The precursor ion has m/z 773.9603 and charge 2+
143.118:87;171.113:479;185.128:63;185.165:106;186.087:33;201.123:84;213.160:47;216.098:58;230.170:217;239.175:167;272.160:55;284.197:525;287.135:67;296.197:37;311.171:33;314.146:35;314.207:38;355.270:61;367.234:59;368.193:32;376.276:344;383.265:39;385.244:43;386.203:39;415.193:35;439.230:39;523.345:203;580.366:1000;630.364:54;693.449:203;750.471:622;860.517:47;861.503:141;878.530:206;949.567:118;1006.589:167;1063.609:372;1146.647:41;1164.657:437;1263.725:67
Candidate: VALVTGGAQGIGFK[TMT6plex] - 99%
Modified residues: a TMT 6/10/11-plex tag on K14
Theoretical neutral mass: 1545.9082 Da
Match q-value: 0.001
Source protein: Diacetyl reductase [(S)-acetoin forming] (butA, P66775)
Position in protein: 6-19
Precursor neutral mass: 1545.906 Da
Peak identities: 143.118 a2 | 171.113 b2 | 185.128 int(AL) | 185.165 int(LV-CO) | 186.087 int(QG) | 201.123 int(VT) | 213.160 int(LV) | 216.098 int(TGG) | 230.170 cleaved tag | 284.197 b3 | 287.135 int(TGGA) | 296.197 int(LVT-H2O) | 314.146 int(GGAQ) | 314.207 int(LVT) | 355.270 a4 | 376.276 y1 | 383.265 b4 | 385.244 int(ALVT) | 523.345 y2 | 580.366 y3 | 693.449 y4 | 750.471 y5 | 861.503 y6-NH3 | 878.530 y6 | 949.567 y7 | 1006.589 y8 | 1063.609 y9 | 1146.647 y10-H2O | 1164.657 y10 | 1263.725 y11

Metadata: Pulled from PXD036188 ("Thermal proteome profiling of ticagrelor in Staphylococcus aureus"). Origin (species): Staphylococcus aureus. The protease here was trypsin. Data were collected on Q Exactive.